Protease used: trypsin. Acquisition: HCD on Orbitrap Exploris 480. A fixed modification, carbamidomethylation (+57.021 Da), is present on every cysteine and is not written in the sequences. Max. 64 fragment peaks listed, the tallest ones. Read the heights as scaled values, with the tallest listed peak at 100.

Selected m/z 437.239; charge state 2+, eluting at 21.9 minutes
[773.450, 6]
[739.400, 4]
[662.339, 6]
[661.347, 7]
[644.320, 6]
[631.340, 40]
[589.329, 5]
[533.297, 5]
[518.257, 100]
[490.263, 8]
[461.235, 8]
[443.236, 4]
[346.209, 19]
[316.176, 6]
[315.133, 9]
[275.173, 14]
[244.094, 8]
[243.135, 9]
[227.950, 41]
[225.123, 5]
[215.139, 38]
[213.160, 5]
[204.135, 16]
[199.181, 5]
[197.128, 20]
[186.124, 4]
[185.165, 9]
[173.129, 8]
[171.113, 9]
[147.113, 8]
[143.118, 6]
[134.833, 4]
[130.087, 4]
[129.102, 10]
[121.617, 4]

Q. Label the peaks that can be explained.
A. 147.11 -> y1, 204.14 -> y2, 275.17 -> y3, 346.21 -> y4, 461.24 -> y5, 518.26 -> y6, 631.34 -> y7, 316.18 -> y7++, 243.14 -> b2, 129.10 -> y1-H2O, 130.09 -> y1-NH3, 186.12 -> y2-H2O, 225.12 -> b2-H2O, 215.14 -> a2, 143.12 -> internal IG-CO, 171.11 -> internal IG, 244.09 -> internal GDA, 315.13 -> internal GDAA

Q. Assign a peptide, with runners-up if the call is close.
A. ELIGDAAGK (99%)

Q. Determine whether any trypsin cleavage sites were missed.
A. The peptide contains none.

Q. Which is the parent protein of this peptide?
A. Argininosuccinate lyase (ASL, A0A0N8ESY0, Heterocephalus glaber), residues 98 to 106 (other genes whose proteins hold it: 1).

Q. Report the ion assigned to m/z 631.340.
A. It is y7 at m/z 631.340: the last 7 residues (IGDAAGK), charge 1+.

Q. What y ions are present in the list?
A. y1, y2, y3, y4, y5, y6 and y7.